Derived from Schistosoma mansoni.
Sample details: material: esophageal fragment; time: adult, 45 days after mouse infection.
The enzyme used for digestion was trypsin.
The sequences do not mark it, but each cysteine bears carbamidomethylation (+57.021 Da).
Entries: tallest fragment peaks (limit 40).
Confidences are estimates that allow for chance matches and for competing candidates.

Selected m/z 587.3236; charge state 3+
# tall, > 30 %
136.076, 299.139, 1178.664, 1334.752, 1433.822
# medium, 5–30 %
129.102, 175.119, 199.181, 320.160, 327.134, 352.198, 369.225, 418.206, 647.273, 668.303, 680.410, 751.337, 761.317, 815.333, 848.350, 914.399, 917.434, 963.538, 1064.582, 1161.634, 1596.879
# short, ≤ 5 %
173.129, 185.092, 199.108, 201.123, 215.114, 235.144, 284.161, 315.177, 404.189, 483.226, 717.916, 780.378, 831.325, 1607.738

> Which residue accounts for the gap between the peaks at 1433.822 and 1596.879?
A difference of 163.057 is observed; it matches tyrosine (Y), residue mass 163.063.

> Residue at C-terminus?
R, arginine.

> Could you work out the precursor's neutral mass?
Neutral mass: 1758.949 Da; formula: (m/z − 1.00728) × 3.

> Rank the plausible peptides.
YYVGVPTGSRPITPPR
Confidence: 0.99

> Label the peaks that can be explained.
136.076 = Imm-Y; 175.119 = y1; 199.108 = internal PT; 299.139 = a2; 320.160 = internal YVG; 327.134 = b2; 352.198 = y3-NH3; 369.225 = y3; 483.226 = b4; 680.410 = y6; 963.538 = y9-NH3; 1064.582 = y10-NH3; 1161.634 = y11-NH3; 1178.664 = y11; 1334.752 = y13; 1433.822 = y14; 1596.879 = y15

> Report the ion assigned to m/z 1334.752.
m/z 1334.752: y13, the last 13 residues (GVPTGSRPITPPR), charge 1+.